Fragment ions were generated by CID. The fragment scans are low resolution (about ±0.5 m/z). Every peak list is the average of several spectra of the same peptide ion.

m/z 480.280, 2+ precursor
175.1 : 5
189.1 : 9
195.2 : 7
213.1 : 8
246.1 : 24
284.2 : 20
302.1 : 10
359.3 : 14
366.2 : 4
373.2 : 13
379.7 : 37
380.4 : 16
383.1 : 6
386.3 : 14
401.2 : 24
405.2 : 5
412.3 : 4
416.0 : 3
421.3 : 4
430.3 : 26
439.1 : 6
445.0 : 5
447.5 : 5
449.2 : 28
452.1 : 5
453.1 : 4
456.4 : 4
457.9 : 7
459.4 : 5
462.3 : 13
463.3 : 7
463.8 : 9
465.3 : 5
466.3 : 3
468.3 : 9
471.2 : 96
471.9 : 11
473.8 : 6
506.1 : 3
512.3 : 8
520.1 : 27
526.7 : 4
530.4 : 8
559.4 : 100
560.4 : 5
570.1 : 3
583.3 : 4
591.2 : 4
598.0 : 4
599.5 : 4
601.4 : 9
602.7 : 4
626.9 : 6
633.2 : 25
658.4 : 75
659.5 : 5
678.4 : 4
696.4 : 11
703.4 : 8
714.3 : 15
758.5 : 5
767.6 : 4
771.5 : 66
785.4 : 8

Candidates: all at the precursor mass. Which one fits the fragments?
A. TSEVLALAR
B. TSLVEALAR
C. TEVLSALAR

Chosen: B (TSLVEALAR). For the b and y ions, the match counts are 11 for A, 15 for B and 8 for C.

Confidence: 99%
Assigned peaks: 559.4 [y5]; 471.2 [p-H2O²⁺]; 658.4 [y6]; 771.5 [y7]; 430.3 [y4]; 401.2 [b4]; 246.1 [y2]; 284.2 [b3-H2O]; 714.3 [b7]; 386.3 [y7²⁺]; 359.3 [y3]; 696.4 [b7-H2O]; 302.1 [b3]; 601.4 [b6]; 189.1 [b2]; 530.4 [b5]; 512.3 [b5-H2O]; 785.4 [b8]; 175.1 [y1]; 560.4 [y5 M+1]; 659.5 [y6 M+1]; 583.3 [b6-H2O]